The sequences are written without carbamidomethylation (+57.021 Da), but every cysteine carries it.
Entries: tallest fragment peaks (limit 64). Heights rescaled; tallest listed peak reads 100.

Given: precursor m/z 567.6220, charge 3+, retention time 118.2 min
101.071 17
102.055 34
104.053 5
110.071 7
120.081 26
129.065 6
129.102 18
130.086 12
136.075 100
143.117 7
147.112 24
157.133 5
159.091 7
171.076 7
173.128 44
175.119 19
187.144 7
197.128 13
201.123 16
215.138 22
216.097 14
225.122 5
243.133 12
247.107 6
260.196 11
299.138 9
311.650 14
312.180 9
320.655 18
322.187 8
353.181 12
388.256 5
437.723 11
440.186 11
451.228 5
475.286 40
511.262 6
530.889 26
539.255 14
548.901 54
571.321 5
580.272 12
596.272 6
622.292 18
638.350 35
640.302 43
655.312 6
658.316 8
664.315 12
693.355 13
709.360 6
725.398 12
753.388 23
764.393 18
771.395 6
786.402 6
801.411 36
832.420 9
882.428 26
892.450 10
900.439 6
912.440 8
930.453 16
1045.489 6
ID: EN(deam)GRVTIEYYSQLK
How sure: firm, 99%
Runners-up: -
Chemical formula: C75H117N19O26
Theoretical neutral mass: 1699.8417 Da
Source protein: 4-trimethylaminobutyraldehyde dehydrogenase (ALDH9A1, P49189)
Measured neutral mass: 1699.844 Da
Peaks accounted for: y(1) (147.112) | y(2) (260.196) | y(3) (388.256) | y(4) (475.286) | y(5) (638.350) | y(6) (801.411) | y(7) (930.453) | y(13)²⁺ (786.402) | b(6) (658.316) | b(7) (771.395) | b(8) (900.439) | y(1)-H2O (129.102) | y(1)-NH3 (130.086) | y(7)-H2O (912.440) | b(4)-H2O (440.186) | b(5)-H2O (539.255) | b(6)-H2O (640.302) | b(6)-H2O²⁺ (320.655) | b(7)-H2O (753.388) | b(8)-H2O (882.428) | b(9)-H2O (1045.489) | a(1) (102.055) | VT-CO internal (173.128) | TI-CO internal (187.144) | TI-H2O internal (197.128) | VT internal (201.123) | TI internal (215.138) | SQ internal (216.097) | IE-H2O internal (225.122) | IE internal (243.133) | immonium Q (101.071) | immonium Y (136.075)

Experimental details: This one is from Homo sapiens. Experimental condition: material: colorectal tissue, microdissected cells (FFPE); clinical group: adenoma. Enzyme: trypsin. Precursors were fragmented using HCD.